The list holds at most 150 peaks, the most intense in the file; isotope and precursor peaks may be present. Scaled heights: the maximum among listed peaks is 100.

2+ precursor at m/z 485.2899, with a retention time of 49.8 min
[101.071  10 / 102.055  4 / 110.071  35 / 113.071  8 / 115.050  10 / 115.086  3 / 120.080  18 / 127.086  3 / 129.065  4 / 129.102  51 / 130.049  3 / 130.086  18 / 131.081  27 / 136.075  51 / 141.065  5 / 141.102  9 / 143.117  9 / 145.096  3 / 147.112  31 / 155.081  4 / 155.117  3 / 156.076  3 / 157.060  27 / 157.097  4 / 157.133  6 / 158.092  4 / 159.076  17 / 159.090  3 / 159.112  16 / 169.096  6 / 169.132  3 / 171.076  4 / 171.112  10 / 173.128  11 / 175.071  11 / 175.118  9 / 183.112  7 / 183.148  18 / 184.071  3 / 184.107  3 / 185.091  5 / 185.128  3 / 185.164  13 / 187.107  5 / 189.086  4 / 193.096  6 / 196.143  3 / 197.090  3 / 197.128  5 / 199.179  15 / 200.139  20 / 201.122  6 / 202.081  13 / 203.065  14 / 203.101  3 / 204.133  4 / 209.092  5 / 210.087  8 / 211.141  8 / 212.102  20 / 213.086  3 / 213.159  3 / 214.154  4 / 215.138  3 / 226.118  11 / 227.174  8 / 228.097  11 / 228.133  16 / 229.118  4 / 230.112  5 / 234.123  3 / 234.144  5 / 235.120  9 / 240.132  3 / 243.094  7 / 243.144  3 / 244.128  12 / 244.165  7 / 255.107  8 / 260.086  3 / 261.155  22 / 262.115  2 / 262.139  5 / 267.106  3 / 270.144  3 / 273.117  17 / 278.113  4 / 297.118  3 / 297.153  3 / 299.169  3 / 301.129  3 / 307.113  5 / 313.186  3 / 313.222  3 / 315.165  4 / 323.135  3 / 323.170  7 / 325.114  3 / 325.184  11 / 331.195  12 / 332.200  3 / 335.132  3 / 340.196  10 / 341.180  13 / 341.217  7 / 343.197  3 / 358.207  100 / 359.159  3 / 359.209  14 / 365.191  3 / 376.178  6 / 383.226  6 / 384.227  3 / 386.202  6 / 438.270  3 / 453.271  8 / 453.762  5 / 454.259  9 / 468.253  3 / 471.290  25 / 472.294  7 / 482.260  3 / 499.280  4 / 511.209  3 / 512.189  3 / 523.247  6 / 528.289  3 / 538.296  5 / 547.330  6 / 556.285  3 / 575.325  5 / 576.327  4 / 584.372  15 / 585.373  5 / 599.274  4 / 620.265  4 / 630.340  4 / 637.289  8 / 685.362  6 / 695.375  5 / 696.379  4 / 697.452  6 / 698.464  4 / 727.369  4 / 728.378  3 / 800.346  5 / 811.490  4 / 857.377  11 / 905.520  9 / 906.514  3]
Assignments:
147.11  y1
261.16  y2
358.21  y3
471.29  y4
584.37  y5
697.45  y6
159.08  b2
273.12  b3
386.20  b4
499.28  b5
129.10  y1-18
130.09  y1-17
243.14  y2-18
244.13  y2-17
340.20  y3-18
341.18  y3-17
454.26  y4-17
141.07  b2-18
255.11  b3-18
482.26  b5-17
131.08  a2
297.15  int. SNL-18
315.17  int. SNL
325.18  int. LPN
341.22  int. NLL
438.27  int. LLPN
359.21  y3 M+1
472.29  y4 M+1
585.37  y5 M+1
Matches:
* ASNLLLPNK, 99%
Modifications: none
Chemical formula: C43H76N12O13
Monoisotopic mass: 968.5655 Da
Mass error: -0.2 ppm
Bonds covered: 7 of 8
Observed mass: 968.565 Da

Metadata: The protein sample was treated with trypsin for digestion. The instrument was Q Exactive, and the fragmentation method was HCD.